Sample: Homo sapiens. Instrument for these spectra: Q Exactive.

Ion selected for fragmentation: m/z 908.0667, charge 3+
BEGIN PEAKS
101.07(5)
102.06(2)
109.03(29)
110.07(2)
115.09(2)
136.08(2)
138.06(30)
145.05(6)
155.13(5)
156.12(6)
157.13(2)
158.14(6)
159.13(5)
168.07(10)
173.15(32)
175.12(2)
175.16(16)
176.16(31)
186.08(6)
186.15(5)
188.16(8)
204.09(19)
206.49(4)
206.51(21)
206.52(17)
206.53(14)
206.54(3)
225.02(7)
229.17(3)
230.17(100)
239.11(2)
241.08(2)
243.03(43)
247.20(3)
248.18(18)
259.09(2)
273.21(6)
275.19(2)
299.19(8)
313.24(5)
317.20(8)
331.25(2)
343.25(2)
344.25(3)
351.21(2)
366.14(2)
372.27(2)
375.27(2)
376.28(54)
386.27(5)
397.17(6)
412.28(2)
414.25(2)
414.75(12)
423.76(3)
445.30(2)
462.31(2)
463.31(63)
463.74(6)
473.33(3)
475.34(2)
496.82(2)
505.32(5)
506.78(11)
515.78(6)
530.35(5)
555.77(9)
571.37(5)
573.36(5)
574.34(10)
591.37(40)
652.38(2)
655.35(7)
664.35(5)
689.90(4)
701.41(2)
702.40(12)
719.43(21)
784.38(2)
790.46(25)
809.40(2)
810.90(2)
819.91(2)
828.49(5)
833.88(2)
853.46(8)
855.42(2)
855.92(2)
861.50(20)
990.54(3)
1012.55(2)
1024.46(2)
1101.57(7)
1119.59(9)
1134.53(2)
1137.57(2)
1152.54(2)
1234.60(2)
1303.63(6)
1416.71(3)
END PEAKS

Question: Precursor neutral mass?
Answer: Computed: 2721.178 Da. Method: (m/z − 1.00728) × 3.

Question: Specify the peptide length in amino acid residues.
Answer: The peptide is 17 residues long.

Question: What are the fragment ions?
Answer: 376.28 = y1 +K[TMT6plex], 463.31 = y2 +S, 591.37 = y3 +Q, 719.43 = y4 +Q, 790.46 = y5 +A, 861.50 = y6 +A, 990.54 = y7 +E, 1119.59 = y8 +E, 397.17 = b1 +[TMT6plex]-S[Phospho], 463.74 = b4++ +K[TMT6plex]GD, 445.30 = y2-H2O, 573.36 = y3-H2O, 574.34 = y3-NH3, 701.41 = y4-H2O, 702.40 = y4-NH3, 351.21 = y4-H2O++, 1101.57 = y8-H2O, 1303.63 = y10-H3PO4, 1416.71 = y11-H3PO4, 828.49 = b4-H3PO4, 414.75 = b4-H3PO4++, 555.77 = b6-H3PO4++, 101.07 = Q immonium, 102.06 = E immonium, 230.17 = tag ion

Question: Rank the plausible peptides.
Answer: [TMT6plex]-S[Phospho]K[TMT6plex]GDS[Phospho]DIS[Phospho]DEEAAQQSK[TMT6plex] (secure, 99%)